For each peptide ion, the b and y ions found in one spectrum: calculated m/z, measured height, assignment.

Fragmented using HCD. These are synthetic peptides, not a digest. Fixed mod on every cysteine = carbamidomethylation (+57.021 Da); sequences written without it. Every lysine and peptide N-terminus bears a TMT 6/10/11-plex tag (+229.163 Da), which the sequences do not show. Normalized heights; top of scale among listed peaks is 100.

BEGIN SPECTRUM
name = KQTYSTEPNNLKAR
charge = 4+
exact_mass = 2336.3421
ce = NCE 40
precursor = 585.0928
n|Ion m/z|RelativeIntensity|annotation
1|175.12|29|y1+
2|246.16|6|y2+
3|294.22|16|b1++
4|358.25|13|b2++
5|358.75|10|y4++
6|408.77|26|b3++
7|415.77|3|y5++
8|490.30|16|b4++
9|521.32|100|y7++
10|533.82|23|b5++
11|584.34|32|b6++
12|585.84|26|y8++
13|587.43|3|b1+
14|603.41|3|y3+
15|636.37|6|y9++
16|648.86|61|b7++
17|679.88|13|y10++
18|697.39|3|b8++
19|698.07|6|b12+++
20|721.75|16|b13+++
21|754.41|6|b9++
22|761.41|6|y11++
23|811.43|3|b10++
24|811.94|10|y12++
25|875.97|3|y13++
26|1041.64|13|y7+
END SPECTRUM

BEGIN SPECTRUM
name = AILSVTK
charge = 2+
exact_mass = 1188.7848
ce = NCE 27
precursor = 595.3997
n|Ion m/z|RelativeIntensity|annotation
1|301.21|90|b1+
2|376.28|43|y1+
3|414.29|100|b2+
4|477.32|64|y2+
5|527.38|84|b3+
6|576.39|32|y3+
7|614.41|30|b4+
8|663.42|90|y4+
9|713.48|28|b5+
10|776.51|82|y5+
11|889.59|48|y6+
END SPECTRUM

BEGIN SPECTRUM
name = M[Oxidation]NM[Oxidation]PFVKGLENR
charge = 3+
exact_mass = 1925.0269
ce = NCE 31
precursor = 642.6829
n|Ion m/z|RelativeIntensity|annotation
1|175.12|30|y1+
2|289.16|100|y2+
3|588.31|20|y5+
4|644.88|30|y9++
5|669.87|10|b7++
6|775.42|20|y11++
7|819.44|30|b10++
8|876.46|10|b11++
END SPECTRUM

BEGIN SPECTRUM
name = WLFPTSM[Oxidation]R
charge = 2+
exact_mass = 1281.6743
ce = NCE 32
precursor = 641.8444
n|Ion m/z|RelativeIntensity|annotation
1|175.12|50|y1+
2|416.25|73|b1+
3|529.33|65|b2+
4|607.29|20|y5+
5|676.40|100|b3+
6|754.36|19|y6+
7|867.44|30|y7+
8|874.50|24|b5+
9|961.53|22|b6+
10|1108.57|5|b7+
END SPECTRUM

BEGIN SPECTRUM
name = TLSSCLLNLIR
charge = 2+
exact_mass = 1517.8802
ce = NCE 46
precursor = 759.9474
n|Ion m/z|RelativeIntensity|annotation
1|175.12|100|y1+
2|288.20|13|y2+
3|331.22|53|b1+
4|401.29|11|y3+
5|444.30|32|b2+
6|515.33|8|y4+
7|531.33|32|b3+
8|618.37|30|b4+
9|628.41|7|y5+
10|741.50|7|y6+
11|778.40|81|b5+
12|891.48|46|b6+
13|901.53|6|y7+
14|988.56|7|y8+
15|1004.56|13|b7+
16|1075.59|12|y9+
17|1118.61|13|b8+
18|1188.68|9|y10+
19|1344.78|5|b10+
END SPECTRUM

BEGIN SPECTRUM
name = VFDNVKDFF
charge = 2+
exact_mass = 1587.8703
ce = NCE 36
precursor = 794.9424
n|Ion m/z|RelativeIntensity|annotation
1|329.24|44|b1+
2|476.31|13|b2+
3|581.36|16|b6++
4|591.33|68|b3+
5|638.87|100|b7++
6|705.38|29|b4+
7|712.40|12|b8++
8|785.44|26|y4+
9|804.45|20|b5+
10|884.51|8|y5+
11|998.55|28|y6+
12|1113.58|12|y7+
13|1260.65|25|y8+
END SPECTRUM

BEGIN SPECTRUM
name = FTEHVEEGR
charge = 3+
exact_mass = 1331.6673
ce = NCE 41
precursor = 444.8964
n|Ion m/z|RelativeIntensity|annotation
1|175.12|25|y1+
2|232.14|49|y2+
3|361.18|31|y3+
4|363.68|7|y6++
5|372.70|15|b4++
6|377.24|45|b1+
7|478.29|53|b2+
8|490.23|52|y4+
9|589.29|52|y5+
10|607.33|100|b3+
11|726.35|7|y6+
12|744.39|7|b4+
13|855.40|2|y7+
14|956.44|2|y8+
END SPECTRUM

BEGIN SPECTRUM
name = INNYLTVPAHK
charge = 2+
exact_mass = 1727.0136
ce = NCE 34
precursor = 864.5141
n|Ion m/z|RelativeIntensity|annotation
1|343.25|17|b1+
2|376.28|37|y1+
3|457.30|10|b2+
4|513.33|25|y2+
5|571.34|16|b3+
6|584.37|5|y3+
7|681.42|100|y4+
8|734.40|21|b4+
9|780.49|11|y5+
10|847.49|20|b5+
11|881.54|11|y6+
12|948.54|29|b6+
13|994.62|8|y7+
14|1047.60|29|b7+
15|1157.69|5|y8+
16|1215.69|6|b9+
17|1352.75|3|b10+
18|1385.77|6|y10+
END SPECTRUM

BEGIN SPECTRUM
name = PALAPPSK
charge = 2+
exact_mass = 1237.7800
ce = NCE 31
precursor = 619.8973
n|Ion m/z|RelativeIntensity|annotation
1|329.21|1|y4++
2|376.28|3|y1+
3|398.26|13|b2+
4|463.31|1|y2+
5|511.34|29|b3+
6|560.36|8|y3+
7|582.38|61|b4+
8|657.41|100|y4+
9|679.43|1|b5+
10|728.45|24|y5+
11|841.53|7|y6+
12|912.57|4|y7+
END SPECTRUM